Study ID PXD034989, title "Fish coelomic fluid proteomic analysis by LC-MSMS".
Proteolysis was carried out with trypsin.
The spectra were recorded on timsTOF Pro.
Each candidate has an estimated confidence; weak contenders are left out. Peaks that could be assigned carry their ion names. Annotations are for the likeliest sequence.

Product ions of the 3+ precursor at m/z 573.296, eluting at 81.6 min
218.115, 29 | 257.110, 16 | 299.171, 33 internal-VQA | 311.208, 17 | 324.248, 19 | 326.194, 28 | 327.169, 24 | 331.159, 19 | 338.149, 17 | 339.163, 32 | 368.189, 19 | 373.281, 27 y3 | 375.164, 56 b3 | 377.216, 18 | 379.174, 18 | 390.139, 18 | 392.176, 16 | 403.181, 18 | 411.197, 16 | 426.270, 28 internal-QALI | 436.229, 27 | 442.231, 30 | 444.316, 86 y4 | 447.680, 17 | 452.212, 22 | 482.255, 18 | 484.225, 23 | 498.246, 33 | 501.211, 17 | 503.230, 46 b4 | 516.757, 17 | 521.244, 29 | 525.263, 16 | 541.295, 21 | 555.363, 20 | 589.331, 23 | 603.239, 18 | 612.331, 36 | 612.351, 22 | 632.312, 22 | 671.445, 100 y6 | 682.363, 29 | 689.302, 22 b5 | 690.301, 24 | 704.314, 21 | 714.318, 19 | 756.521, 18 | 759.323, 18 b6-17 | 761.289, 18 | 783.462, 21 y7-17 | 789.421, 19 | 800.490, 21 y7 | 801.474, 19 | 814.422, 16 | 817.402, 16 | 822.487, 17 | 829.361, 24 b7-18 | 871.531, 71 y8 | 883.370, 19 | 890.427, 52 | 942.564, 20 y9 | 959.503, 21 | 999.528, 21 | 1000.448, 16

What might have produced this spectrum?
TC[Carbamidomethyl]LQWSAAEVQALIK
P(correct): 90%

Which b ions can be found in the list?
b3, b4 and b5.

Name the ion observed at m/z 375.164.
m/z 375.164 is identified as b3, representing the first 3 residues (TCL), charge 1+.